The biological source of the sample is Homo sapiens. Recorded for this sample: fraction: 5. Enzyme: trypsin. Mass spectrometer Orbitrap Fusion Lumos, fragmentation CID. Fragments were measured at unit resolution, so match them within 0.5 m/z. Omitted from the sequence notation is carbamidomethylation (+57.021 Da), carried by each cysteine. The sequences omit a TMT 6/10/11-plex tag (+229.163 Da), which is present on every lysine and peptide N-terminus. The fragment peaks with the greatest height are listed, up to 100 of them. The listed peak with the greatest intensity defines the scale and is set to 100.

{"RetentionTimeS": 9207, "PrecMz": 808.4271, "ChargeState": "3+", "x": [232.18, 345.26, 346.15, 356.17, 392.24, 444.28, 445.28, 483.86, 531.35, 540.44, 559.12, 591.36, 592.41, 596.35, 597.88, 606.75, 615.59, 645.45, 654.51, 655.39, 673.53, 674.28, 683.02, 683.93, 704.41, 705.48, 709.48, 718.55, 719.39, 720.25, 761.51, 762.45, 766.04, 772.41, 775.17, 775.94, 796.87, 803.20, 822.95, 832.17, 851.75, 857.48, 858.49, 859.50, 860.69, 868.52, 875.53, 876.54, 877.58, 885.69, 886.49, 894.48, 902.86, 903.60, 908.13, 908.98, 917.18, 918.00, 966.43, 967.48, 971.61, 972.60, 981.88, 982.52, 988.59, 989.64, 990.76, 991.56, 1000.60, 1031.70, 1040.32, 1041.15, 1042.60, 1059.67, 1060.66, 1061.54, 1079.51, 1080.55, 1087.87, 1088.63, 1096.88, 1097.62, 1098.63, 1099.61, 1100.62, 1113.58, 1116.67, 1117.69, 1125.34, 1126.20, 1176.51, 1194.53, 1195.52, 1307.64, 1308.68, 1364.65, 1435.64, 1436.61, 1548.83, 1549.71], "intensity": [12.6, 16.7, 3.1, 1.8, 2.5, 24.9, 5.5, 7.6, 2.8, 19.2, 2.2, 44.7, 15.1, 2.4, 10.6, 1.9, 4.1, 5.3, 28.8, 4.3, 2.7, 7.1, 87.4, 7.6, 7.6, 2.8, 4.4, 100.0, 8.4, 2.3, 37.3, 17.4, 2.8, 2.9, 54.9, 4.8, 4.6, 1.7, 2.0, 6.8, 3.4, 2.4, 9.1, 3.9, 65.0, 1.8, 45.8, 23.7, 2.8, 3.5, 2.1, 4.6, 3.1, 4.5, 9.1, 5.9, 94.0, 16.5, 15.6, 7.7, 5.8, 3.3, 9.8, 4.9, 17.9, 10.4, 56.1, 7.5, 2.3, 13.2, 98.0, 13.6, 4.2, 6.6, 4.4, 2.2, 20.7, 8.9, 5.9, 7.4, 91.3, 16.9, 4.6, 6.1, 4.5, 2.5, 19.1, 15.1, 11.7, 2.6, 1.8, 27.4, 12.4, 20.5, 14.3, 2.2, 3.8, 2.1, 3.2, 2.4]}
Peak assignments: 232.18 = y2 | 345.26 = y3 | 444.28 = y4 | 591.36 = y5 | 704.41 = y6 | 761.51 = y7 | 875.53 = y8 | 988.59 = y9 | 1059.67 = y10 | 1116.67 = y11 | 615.59 = y12²⁺ | 674.28 = b4 | 966.43 = b6 | 1079.51 = b7 | 540.44 = b7²⁺ | 1194.53 = b8 | 597.88 = b8²⁺ | 1307.64 = b9 | 654.51 = b9²⁺ | 1364.65 = b10 | 683.02 = b10²⁺ | 1435.64 = b11 | 718.55 = b11²⁺ | 1548.83 = b12 | 775.17 = b12²⁺ | 860.69 = b14²⁺ | 917.18 = b15²⁺ | 990.76 = b16²⁺ | 1040.32 = b17²⁺ | 1096.88 = b18²⁺ | 1125.34 = b19²⁺ | 857.48 = y8-H2O | 858.49 = y8-NH3 | 971.61 = y9-NH3 | 1042.60 = y10-NH3 | 1099.61 = y11-NH3 | 1176.51 = b8-H2O | 709.48 = b11-H2O²⁺ | 908.13 = b15-H2O²⁺ | 531.35 = a3 | 445.28 = y4 13C | 592.41 = y5 13C | 705.48 = y6 13C | 762.45 = y7 13C | 859.50 = y8-NH3 13C | 876.54 = y8 13C | 967.48 = b6 13C | 972.60 = y9-NH3 13C | 989.64 = y9 13C | 1060.66 = y10 13C | 1080.55 = b7 13C | 1100.62 = y11-NH3 13C | 1117.69 = y11 13C | 1195.52 = b8 13C | 1308.68 = b9 13C | 1436.61 = b11 13C | 1549.71 = b12 13C
Sequence: EEADEYIDIGALNGIFVLGR
Estimated confidence: confident
Modifications: only the fixed ones
Theoretical neutral mass: 2422.2583 Da
Share of listed intensity explained: 85%
Bond coverage: 15 of 19
From protein: ATP-citrate synthase (ACLY, P53396)
Neutral mass: 2422.259 Da
Order not shown by the fragments: E1-D4, E5-Y6